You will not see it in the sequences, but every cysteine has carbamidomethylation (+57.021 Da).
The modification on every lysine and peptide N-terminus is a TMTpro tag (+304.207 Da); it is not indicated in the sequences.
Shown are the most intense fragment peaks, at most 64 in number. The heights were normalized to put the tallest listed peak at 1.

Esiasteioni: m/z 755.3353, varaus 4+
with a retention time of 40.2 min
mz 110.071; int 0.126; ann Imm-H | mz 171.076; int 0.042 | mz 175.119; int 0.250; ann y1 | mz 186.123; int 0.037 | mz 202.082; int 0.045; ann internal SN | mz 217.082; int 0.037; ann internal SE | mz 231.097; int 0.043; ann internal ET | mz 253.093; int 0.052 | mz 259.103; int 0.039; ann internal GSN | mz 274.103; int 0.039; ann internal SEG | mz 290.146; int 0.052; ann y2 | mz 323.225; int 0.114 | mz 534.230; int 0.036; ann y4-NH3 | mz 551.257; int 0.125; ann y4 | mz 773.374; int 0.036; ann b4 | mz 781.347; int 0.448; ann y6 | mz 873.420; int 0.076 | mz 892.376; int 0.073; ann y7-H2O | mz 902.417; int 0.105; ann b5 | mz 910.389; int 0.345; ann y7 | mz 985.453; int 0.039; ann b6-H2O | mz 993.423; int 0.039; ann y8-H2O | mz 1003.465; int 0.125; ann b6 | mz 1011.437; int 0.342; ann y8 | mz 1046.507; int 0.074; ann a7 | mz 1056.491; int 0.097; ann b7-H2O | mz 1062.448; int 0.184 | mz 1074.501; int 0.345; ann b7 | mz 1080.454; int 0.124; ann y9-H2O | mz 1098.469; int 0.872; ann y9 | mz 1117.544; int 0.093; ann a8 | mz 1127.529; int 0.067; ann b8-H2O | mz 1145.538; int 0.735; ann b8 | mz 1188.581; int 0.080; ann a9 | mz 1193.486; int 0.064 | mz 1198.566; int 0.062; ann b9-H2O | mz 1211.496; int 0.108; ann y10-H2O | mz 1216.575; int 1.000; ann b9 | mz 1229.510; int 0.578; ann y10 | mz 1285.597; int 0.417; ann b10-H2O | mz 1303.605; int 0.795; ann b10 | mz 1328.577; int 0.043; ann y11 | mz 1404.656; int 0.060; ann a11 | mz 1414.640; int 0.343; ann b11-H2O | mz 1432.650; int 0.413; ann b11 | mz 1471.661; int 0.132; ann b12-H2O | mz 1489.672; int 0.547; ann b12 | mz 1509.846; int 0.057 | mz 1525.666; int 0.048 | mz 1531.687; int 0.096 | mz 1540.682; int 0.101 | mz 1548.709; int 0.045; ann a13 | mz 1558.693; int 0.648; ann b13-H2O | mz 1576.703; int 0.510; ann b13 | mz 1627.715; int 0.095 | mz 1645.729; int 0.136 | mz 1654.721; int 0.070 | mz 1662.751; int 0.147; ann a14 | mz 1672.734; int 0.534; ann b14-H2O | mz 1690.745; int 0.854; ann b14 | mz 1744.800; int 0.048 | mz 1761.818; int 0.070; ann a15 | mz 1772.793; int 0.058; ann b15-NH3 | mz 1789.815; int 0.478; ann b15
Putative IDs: {"HDSEETAAASEGSNVMSTEETNFDR": 0.99}
PTMs: only the fixed ones; Chemical formula: C115[13C]7H189N33[15N]2O52S; Precursor mass error: +0.1 ppm; Share of listed intensity explained: 91%; Bond coverage: 19 of 24; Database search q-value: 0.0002; Precursor neutral mass: 3017.312 Da; Order not fixed by the main ion series: H1-E4, E20-T21, N22-F23

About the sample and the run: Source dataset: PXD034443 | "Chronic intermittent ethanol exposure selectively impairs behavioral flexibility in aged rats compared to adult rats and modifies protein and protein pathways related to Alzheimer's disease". This one is from Rattus norvegicus. For digestion, trypsin was used. The peptides were measured on Q Exactive HF.